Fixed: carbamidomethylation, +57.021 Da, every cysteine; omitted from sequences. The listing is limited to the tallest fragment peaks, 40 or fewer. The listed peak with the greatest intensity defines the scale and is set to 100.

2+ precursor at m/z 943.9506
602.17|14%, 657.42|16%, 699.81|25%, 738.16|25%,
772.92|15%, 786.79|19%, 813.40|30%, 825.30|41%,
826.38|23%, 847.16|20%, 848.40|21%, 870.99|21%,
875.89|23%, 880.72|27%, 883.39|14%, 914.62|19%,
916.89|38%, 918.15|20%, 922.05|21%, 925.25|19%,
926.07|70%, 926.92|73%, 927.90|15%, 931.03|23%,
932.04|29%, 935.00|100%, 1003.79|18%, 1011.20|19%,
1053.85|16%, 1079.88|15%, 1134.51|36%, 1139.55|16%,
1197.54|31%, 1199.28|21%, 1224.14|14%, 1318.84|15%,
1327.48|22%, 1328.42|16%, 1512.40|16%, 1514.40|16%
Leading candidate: QFVWEGEADSSSYIIR
Conf.: 90%
Elemental formula: C85H123N21O28
Intensity explained: 25%
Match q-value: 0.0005
Labelled peaks: 738.16: y6 | 825.30: y7 | 1011.20: y9 | 1197.54: y11 | 1512.40: y13 | 935.00: p-H2O++ | 826.38: y7 iso1

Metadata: The sample was prepared from Ceratopteris richardii. Recorded for this sample: run type: fraction series; material: frond extract; extract: native extract, size exclusion chromatography. Proteolysis: trypsin. Source instrument: Orbitrap Fusion. Fragment m/z values are accurate only to about 0.5.